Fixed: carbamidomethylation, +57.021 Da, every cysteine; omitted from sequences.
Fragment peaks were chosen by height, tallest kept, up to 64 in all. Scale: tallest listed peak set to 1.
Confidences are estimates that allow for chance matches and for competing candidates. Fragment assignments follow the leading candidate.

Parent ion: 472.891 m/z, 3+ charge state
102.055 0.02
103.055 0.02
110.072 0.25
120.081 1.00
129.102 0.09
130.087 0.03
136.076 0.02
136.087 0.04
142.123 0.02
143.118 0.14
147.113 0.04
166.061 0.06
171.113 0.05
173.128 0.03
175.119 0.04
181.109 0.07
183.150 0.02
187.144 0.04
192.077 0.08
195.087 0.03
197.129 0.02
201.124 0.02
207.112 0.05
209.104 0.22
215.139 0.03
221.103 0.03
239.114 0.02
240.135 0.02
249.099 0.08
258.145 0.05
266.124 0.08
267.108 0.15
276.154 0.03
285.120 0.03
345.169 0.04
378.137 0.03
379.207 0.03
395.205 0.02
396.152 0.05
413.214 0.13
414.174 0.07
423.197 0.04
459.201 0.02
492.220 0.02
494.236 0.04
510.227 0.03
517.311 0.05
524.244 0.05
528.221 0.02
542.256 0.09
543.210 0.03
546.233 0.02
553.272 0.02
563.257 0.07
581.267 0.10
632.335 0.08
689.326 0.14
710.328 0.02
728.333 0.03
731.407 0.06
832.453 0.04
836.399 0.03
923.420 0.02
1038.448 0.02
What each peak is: y1 = 147.113, y2 = 276.154, y3 = 413.214, y3^2+ = 207.112, y4 = 542.256, y5 = 689.326, y5^2+ = 345.169, y6 = 836.399, y7 = 923.420, y8 = 1038.448, b2 = 209.104, b3 = 266.124, b4 = 379.207, b5 = 494.236, b6 = 581.267, b7 = 728.333, y1-H2O = 129.102, y1-NH3 = 130.087, y2-H2O = 258.145, y3-H2O = 395.205, y4-H2O = 524.244, b6-H2O = 563.257, b7-H2O = 710.328, a2 = 181.109, a6 = 553.272, internal GL-CO = 143.118, internal GL = 171.113, internal HG = 195.087, internal EH-CO = 239.114, internal EH-H2O = 249.099, internal EH = 267.108, internal EHE = 396.152, internal FEH = 414.174, internal HGLD = 423.197, imm. E = 102.055, imm. H = 110.072, imm. F = 120.081
Proposed sequence: AHGLDSFFEHEK (confidence 99%)
PTMs: none
Theoretical neutral mass: 1415.6470 Da
Cleavages seen: 10 of 11
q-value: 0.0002
Neutral mass: 1415.651 Da
Apparently also in the isolation window: LTVDSAIAR (2+), giving y1 = 175.119, b2 = 215.139, y5 = 517.311, y6 = 632.335, y7 = 731.407, y8 = 832.453

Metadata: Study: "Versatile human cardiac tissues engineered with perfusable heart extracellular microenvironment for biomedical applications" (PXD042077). This sample is of Sus scrofa domesticus origin. Experimental condition: material: decellularized heart extracellular matrix hydrogel. Proteins were cut into peptides with trypsin. Instrument = Q Exactive HF; fragmentation = HCD.